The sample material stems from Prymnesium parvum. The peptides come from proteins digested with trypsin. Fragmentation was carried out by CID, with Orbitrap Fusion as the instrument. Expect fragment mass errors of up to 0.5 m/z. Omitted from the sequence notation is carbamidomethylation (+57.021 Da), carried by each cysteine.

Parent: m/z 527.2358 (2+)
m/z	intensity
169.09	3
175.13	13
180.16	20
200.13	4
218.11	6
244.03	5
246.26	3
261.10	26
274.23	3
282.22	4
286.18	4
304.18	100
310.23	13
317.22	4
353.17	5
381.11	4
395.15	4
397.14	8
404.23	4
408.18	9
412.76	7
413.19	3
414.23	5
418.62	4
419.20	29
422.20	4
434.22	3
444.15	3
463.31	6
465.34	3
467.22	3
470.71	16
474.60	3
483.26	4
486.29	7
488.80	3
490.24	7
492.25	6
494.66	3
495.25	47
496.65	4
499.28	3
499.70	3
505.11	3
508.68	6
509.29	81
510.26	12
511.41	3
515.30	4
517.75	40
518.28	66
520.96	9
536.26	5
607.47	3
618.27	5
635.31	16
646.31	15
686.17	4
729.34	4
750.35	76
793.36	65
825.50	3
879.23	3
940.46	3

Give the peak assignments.
175.13 = y1, 261.10 = b2, 286.18 = y2-H2O, 304.18 = y2, 408.18 = b3, 419.20 = y3, 470.71 = y7^2, 517.75 = precursor-H2O^2, 536.26 = b4, 618.27 = b5-NH3, 635.31 = b5, 646.31 = y5, 750.35 = b6, 793.36 = y6, 940.46 = y7

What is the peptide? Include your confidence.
{"LM[+15.9949]M[+15.9949]QVDER": 0.99}

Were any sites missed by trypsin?
It has none.

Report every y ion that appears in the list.
y1, y2, y3, y5, y6 and y7.